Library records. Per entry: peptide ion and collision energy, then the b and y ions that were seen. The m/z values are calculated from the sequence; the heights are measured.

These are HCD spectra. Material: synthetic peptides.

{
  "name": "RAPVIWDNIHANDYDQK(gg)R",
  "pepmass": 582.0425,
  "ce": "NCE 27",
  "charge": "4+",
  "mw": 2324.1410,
  "peakList": [[175.119, 4, "y(1)"], [228.146, 10, "b(2)"], [325.198, 3, "b(3)"], [362.219, 4, "b(6)^2+"], [412.206, 7, "y(5)^2+"], [417.257, 8, "y(2)"], [424.267, 100, "b(4)"], [537.351, 72, "b(5)"], [545.315, 21, "y(3)"], [596.940, 7, "y(13)^3+"], [601.825, 4, "b(10)^2+"], [630.789, 17, "y(9)^2+"], [637.344, 3, "b(11)^2+"], [660.342, 23, "y(4)"], [687.331, 6, "y(10)^2+"], [694.365, 6, "b(12)^2+"], [723.430, 4, "b(6)"], [744.353, 14, "y(11)^2+"], [751.879, 42, "b(13)^2+"], [801.866, 49, "y(12)^2+"], [823.406, 7, "y(5)"], [890.924, 3, "b(15)^2+"], [894.906, 76, "y(13)^2+"], [938.433, 3, "y(6)"], [951.448, 7, "y(14)^2+"], [1052.476, 6, "y(7)"], [1123.513, 9, "y(8)"], [1260.572, 5, "y(9)"]]
}

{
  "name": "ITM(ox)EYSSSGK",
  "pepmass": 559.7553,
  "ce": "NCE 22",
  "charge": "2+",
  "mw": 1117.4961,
  "peakList": [[147.113, 1, "y(1)"], [204.134, 4, "y(2)"], [215.139, 48, "b(2)"], [291.166, 4, "y(3)"], [362.174, 5, "b(3)"], [378.198, 8, "y(4)"], [452.689, 58, "y(8)^2+"], [465.230, 14, "y(5)"], [491.217, 11, "b(4)"], [503.213, 100, "y(9)^2+"], [628.294, 19, "y(6)"], [654.280, 5, "b(5)"], [741.312, 2, "b(6)"], [757.336, 33, "y(7)"], [828.344, 1, "b(7)"], [904.372, 84, "y(8)"], [915.376, 1, "b(8)"], [1005.419, 32, "y(9)"]]
}

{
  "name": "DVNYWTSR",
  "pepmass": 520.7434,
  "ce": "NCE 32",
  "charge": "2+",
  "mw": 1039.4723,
  "peakList": [[175.119, 9, "y(1)"], [215.103, 36, "b(2)"], [262.151, 9, "y(2)"], [275.143, 1, "y(4)^2+"], [329.146, 27, "b(3)"], [356.674, 2, "y(5)^2+"], [363.199, 37, "y(3)"], [492.209, 4, "b(4)"], [549.278, 79, "y(4)"], [712.341, 48, "y(5)"], [826.384, 100, "y(6)"]]
}

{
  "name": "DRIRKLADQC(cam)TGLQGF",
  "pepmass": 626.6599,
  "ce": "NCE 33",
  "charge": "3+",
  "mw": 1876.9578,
  "peakList": [[166.086, 62, "y(1)"], [223.108, 42, "y(2)"], [351.166, 7, "y(3)"], [385.219, 2, "b(3)"], [427.272, 3, "b(7)^2+"], [484.785, 32, "b(8)^2+"], [541.320, 2, "b(4)"], [548.815, 9, "b(9)^2+"], [628.830, 4, "b(10)^2+"], [679.354, 4, "b(11)^2+"], [707.865, 100, "b(12)^2+"], [764.407, 58, "b(13)^2+"], [828.436, 46, "b(14)^2+"], [856.947, 16, "b(15)^2+"], [968.564, 6, "b(8)"]]
}

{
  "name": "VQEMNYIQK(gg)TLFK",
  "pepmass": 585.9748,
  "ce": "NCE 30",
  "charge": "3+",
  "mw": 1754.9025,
  "peakList": [[147.113, 18, "y(1)"], [228.134, 35, "b(2)"], [294.181, 25, "y(2)"], [357.177, 11, "b(3)"], [375.729, 2, "y(5)^2+"], [407.265, 10, "y(3)"], [439.758, 4, "y(6)^2+"], [488.217, 4, "b(4)"], [496.300, 5, "y(7)^2+"], [508.313, 26, "y(4)"], [577.832, 5, "y(8)^2+"], [602.260, 20, "b(5)"], [634.854, 8, "y(9)^2+"], [700.374, 10, "y(10)^2+"], [750.451, 44, "y(5)"], [764.895, 15, "y(11)^2+"], [828.924, 5, "y(12)^2+"], [878.509, 100, "y(6)"], [991.594, 35, "y(7)"], [1154.657, 10, "y(8)"], [1268.700, 8, "y(9)"], [1399.740, 2, "y(10)"]]
}

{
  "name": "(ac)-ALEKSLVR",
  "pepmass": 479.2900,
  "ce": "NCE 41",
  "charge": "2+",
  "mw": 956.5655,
  "peakList": [[175.119, 63, "y(1)"], [227.139, 28, "b(2)"], [274.187, 14, "y(2)"], [301.703, 7, "y(5)^2+"], [356.182, 2, "b(3)"], [366.224, 2, "y(6)^2+"], [387.271, 17, "y(3)"], [422.766, 5, "y(7)^2+"], [474.303, 100, "y(4)"], [571.309, 2, "b(5)"], [602.398, 84, "y(5)"], [731.441, 61, "y(6)"], [844.525, 10, "y(7)"]]
}

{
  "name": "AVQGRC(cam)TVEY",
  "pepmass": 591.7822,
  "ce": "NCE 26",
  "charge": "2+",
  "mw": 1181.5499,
  "peakList": [[171.113, 18, "b(2)"], [182.081, 33, "y(1)"], [299.171, 10, "b(3)"], [311.124, 19, "y(2)"], [387.190, 14, "b(7)^2+"], [410.192, 3, "y(3)"], [436.724, 13, "b(8)^2+"], [442.700, 3, "y(7)^2+"], [501.245, 23, "b(9)^2+"], [506.729, 23, "y(8)^2+"], [512.294, 4, "b(5)"], [556.264, 3, "y(9)^2+"], [671.271, 2, "y(5)"], [672.325, 2, "b(6)"], [773.372, 20, "b(7)"], [827.372, 2, "y(6)"], [872.441, 100, "b(8)"], [884.393, 32, "y(7)"], [1001.483, 51, "b(9)"], [1012.452, 44, "y(8)"]]
}

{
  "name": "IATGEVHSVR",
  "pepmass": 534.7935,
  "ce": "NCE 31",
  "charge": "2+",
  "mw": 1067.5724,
  "peakList": [[175.119, 29, "y(1)"], [185.128, 42, "b(2)"], [274.187, 4, "y(2)"], [286.176, 4, "b(3)"], [299.177, 3, "y(5)^2+"], [354.687, 3, "b(7)^2+"], [361.219, 19, "y(3)"], [363.698, 4, "y(6)^2+"], [392.209, 20, "y(7)^2+"], [442.733, 100, "y(8)^2+"], [472.240, 6, "b(5)"], [478.251, 59, "y(9)^2+"], [498.278, 34, "y(4)"], [571.309, 4, "b(6)"], [597.347, 27, "y(5)"], [726.389, 14, "y(6)"], [783.411, 41, "y(7)"], [884.458, 85, "y(8)"], [955.496, 25, "y(9)"]]
}

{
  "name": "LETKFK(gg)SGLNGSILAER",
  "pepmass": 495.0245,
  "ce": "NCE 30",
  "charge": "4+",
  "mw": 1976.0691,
  "peakList": [[175.119, 17, "y(1)"], [243.134, 21, "b(2)"], [244.645, 7, "y(4)^2+"], [301.187, 4, "y(5)^2+"], [304.162, 11, "y(2)"], [344.182, 3, "b(3)"], [375.199, 62, "y(3)"], [472.277, 2, "b(4)"], [488.283, 100, "y(4)"], [601.367, 21, "y(5)"], [616.835, 3, "b(10)^2+"], [619.345, 4, "b(5)"], [645.346, 4, "b(11)^2+"], [679.873, 11, "y(12)^2+"], [688.399, 4, "y(6)"], [688.862, 6, "b(12)^2+"], [745.420, 6, "y(7)"], [861.483, 3, "b(6)"]]
}

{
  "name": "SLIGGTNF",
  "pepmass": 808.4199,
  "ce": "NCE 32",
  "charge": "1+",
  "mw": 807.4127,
  "peakList": [[201.123, 100, "b(2)"], [280.129, 64, "y(2)"], [314.207, 25, "b(3)"], [371.229, 18, "b(4)"], [381.177, 31, "y(3)"], [428.250, 11, "b(5)"], [438.198, 10, "y(4)"], [495.220, 36, "y(5)"], [529.298, 12, "b(6)"], [608.304, 47, "y(6)"], [643.341, 7, "b(7)"]]
}